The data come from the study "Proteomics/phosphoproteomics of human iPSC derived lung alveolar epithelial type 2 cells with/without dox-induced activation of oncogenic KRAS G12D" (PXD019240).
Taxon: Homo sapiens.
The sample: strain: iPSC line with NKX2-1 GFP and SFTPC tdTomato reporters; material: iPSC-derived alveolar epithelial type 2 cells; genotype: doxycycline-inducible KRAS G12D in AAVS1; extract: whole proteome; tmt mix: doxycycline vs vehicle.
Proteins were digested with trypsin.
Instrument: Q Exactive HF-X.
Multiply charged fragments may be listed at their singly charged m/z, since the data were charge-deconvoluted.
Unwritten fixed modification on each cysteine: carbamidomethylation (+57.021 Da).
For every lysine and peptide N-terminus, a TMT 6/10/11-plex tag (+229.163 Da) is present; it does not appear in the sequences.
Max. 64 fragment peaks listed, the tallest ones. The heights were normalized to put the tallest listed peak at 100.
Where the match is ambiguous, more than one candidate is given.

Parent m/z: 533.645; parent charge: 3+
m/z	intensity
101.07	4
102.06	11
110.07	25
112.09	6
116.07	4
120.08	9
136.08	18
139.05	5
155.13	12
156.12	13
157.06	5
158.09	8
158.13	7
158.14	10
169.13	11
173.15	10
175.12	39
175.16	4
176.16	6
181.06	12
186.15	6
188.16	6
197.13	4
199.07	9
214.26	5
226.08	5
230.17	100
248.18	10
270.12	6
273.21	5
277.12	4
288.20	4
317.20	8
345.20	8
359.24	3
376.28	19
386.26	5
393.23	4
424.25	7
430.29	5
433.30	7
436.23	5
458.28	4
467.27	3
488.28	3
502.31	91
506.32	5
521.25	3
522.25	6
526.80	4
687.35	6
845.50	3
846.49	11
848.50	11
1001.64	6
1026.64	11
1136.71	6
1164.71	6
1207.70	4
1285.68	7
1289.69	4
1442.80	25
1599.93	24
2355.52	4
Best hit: YLYKHFNR (confidence 98%)
PTMs: only the fixed ones | Chemical formula: C71[13C]8H117N17[15N]2O16 | Theoretical neutral mass: 1597.9135 Da | Intensity explained: 33% | Measured neutral mass: 1597.913 Da | Order not fixed by the main ion series: Y3-K4, F6-N7
Assigned peaks:
110.07,H immonium
112.09,R-NH3 immonium
120.08,F immonium
136.08,Y immonium
158.09,y1-NH3
175.12,y1
230.17,intact tag
393.23,b1
436.23,y3
506.32,b2
1026.64,b4